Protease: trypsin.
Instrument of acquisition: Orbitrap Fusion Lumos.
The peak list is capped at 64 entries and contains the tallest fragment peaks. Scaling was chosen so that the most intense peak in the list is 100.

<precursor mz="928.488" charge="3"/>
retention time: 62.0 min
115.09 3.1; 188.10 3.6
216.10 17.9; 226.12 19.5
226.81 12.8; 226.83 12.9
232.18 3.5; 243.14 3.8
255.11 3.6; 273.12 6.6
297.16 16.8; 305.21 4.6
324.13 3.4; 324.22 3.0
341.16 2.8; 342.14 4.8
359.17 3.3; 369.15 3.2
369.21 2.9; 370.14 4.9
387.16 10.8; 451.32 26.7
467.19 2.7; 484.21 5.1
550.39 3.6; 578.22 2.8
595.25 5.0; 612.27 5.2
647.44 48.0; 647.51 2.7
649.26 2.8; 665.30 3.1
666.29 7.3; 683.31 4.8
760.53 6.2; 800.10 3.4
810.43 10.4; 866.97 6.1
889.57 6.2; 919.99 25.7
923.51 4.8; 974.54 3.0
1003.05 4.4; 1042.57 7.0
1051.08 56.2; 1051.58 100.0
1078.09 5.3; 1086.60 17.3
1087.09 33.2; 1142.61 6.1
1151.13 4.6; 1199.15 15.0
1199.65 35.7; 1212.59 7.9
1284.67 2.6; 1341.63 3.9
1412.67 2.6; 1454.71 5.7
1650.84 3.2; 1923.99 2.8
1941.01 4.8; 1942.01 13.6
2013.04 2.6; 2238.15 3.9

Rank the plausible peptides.
1. NTGNPQAPGTLIGASRDEDELPVK(+304.21) (prob. 99%)

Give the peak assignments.
a2: 188.10
b2: 216.10
internal PQ: 226.12
b3-18: 255.11
b3: 273.12
internal PQA: 297.16
tag ion: 305.21
y3^2: 324.22
a4: 359.17
b4-18: 369.15
internal PGTL: 369.21
b4-17: 370.14
b4: 387.16
y1: 451.32
b5-17: 467.19
b5: 484.21
y2: 550.39
b6-17: 595.25
b6: 612.27
y3: 647.44
b7-18: 665.30
b7-17: 666.29
b7: 683.31
y4: 760.53
y12^2: 810.43
y13^2: 866.97
y5: 889.57
y14^2: 923.51
y17^2: 1051.08
y17^2+i: 1051.58
y18^2: 1086.60
y18^2+i: 1087.09
y20^2: 1199.15
y20^2+i: 1199.65
y22^2: 1284.67

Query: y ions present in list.
y1, y2, y3, y4, y5, y12, y13, y14, y17, y18, y20 and y22.

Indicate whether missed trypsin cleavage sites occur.
1 missed, following R16.